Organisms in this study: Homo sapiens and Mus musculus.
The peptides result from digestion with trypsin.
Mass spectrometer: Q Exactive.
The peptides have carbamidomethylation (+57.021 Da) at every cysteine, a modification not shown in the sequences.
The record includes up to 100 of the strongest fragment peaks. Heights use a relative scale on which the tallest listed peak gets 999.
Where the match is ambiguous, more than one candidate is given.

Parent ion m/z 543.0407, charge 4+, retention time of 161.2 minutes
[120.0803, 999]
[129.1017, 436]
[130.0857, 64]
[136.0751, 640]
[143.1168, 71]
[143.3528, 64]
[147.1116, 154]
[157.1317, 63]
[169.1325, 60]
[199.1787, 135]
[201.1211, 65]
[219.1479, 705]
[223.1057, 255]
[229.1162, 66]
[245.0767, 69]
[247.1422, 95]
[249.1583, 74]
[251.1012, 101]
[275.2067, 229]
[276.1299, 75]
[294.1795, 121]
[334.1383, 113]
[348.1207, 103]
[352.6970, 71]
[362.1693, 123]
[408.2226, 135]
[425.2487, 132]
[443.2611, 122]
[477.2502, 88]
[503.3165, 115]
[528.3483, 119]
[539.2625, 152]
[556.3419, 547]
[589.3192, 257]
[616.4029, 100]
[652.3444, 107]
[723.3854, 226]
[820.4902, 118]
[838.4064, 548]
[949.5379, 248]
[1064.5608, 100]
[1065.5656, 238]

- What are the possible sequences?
  KLGGSLADSYLDEGFLLDKK
Confidence: 99%
Also possible: nothing close

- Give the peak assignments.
  120.0803 [immonium F] | 129.1017 [y1-H2O] | 130.0857 [y1-NH3] | 136.0751 [immonium Y] | 147.1116 [y1] | 201.1211 [int SL] | 223.1057 [int SY-CO] | 229.1162 [int LD] | 245.0767 [int DE] | 251.1012 [int SY] | 275.2067 [y2] | 334.1383 [int EGF] | 425.2487 [b5-H2O] | 443.2611 [b5] | 503.3165 [y4] | 528.3483 [a6] | 556.3419 [b6] | 589.3192 [y10^2] | 616.4029 [y5] | 820.4902 [y7] | 949.5379 [y8] | 1064.5608 [y9]

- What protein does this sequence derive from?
  T-complex protein 1 subunit beta (CCT2, P78371, Homo sapiens), residues 204 to 223; number of other genes with the same peptide: 1.

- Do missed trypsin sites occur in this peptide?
  No cut occurred after K1 and K19, so the count is 2.

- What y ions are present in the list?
  y1, y2, y4, y5, y7, y8, y9 and y10.